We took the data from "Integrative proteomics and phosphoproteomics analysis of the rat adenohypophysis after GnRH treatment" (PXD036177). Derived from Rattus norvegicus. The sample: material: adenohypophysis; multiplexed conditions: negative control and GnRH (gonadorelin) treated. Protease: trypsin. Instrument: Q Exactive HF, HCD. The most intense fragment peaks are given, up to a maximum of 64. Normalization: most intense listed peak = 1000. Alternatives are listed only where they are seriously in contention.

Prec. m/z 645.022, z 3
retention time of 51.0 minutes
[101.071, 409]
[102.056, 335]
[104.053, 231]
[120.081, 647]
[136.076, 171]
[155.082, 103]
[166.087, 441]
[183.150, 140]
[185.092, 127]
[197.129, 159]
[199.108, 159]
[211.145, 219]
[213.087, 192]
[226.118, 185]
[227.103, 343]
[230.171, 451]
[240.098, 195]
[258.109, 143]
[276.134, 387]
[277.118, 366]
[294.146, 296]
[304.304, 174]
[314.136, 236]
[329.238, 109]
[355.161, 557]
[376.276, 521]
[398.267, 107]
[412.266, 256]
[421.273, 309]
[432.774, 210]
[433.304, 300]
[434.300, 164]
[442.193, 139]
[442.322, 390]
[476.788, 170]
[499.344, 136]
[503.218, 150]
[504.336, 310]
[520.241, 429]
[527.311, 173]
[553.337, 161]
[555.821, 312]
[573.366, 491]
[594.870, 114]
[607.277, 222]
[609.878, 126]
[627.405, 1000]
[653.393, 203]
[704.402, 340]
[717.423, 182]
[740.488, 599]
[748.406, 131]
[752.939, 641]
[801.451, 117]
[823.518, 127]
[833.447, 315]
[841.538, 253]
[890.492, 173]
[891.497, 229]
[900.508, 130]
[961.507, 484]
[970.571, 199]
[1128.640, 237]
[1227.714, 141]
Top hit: (+229.16)-VLGQLTETGVVSPEQF 99%
Modified residues: a TMT 6/10/11-plex tag on the N-terminus; Elemental formula: C84[13C]4H142N19[15N]O28; Cleavages seen: 13 of 15; Protein match: Glucosamine 6-phosphate N-acetyltransferase (Gnpnat1, A0A8I6AKF3); Taxon: Rattus norvegicus
Labelled peaks:
101.071: immonium Q
102.056: immonium E
120.081: immonium F
166.087: y1
230.171: tag ion
276.134: y2-H2O
277.118: y2-NH3
294.146: y2
314.136: int(SPE)
329.238: b1
355.161: int(PEQ)
442.193: int(SPEQ)
442.322: b2
499.344: b3
503.218: y4-NH3
520.241: y4
607.277: y5
627.405: b4
740.488: b5
823.518: b6-H2O
841.538: b6
970.571: b7
1128.640: b9
1227.714: b10